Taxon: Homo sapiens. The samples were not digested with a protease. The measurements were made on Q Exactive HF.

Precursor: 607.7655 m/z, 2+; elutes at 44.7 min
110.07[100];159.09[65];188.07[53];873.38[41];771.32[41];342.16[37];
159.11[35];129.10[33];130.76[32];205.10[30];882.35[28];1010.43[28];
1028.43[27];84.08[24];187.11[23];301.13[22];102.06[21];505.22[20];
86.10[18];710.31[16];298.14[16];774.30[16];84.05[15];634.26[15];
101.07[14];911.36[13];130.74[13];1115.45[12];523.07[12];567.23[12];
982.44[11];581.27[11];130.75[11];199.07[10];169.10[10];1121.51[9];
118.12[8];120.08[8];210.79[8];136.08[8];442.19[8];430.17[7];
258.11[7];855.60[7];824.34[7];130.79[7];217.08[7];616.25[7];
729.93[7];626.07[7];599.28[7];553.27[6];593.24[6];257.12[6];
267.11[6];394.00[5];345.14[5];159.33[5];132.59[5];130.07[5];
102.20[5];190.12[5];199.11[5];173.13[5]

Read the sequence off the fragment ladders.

In neutral form, the 2+ precursor at m/z 607.7655 has a mass of 1213.516 Da.

Start at 19.018 (water plus a proton) and follow the y series from the C-terminus:
y1 205.10: +186.08 = W
y2 342.16: +137.06 = H
y3 505.22: +163.06 = Y
y4 634.26: +129.04 = E
y5 771.32: +137.06 = H
y7 1028.43: +257.11 = a gap that may be A + W, or E + Q (this step gives no order)
y8 1115.45: +87.02 = S
End of the y ladder to MH+: 99.07 = V

With a proton (1.007) as the starting point, the b ladder from the N-terminus reads:
b2 187.11: +186.10 = a gap that may be S + V (this step gives no order)
b 581.27: +394.16 = an unassigned stretch
b 710.31: +129.04 = E
b 873.38: +163.07 = Y
b 1010.43: +137.05 = H
The last b ion falls 186.08 short of MH+ minus water, which corresponds to W

Together the steps give VS<gap 257.11>HEYHW, with each open stretch written as its mass.

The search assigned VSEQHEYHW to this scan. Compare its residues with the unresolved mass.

257.11: EQ, 257.101 by calculation
Total: 1213.515 Da calculated, 1213.516 Da from the precursor.

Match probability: 0.99
Annotation:
84.05	imm(E-H2O)
101.07	imm(Q)
102.06	imm(E)
110.07	imm(H)
136.08	imm(Y)
159.09	imm(W)
159.11	a2
169.10	b2-H2O
187.11	b2
199.07	int. SE-H2O
205.10	y1
217.08	int. SE
258.11	int. EQ
267.11	int. HE
298.14	b3-H2O
301.13	int. YH
342.16	y2
345.14	int. SEQ
430.17	int. HEY
505.22	y3
553.27	a5
567.23	int. HEYH
581.27	b5
616.25	y4-H2O
634.26	y4
710.31	b6
771.32	y5
873.38	b7
882.35	y6-NH3
982.44	a8
1010.43	b8
1028.43	y7
1115.45	y8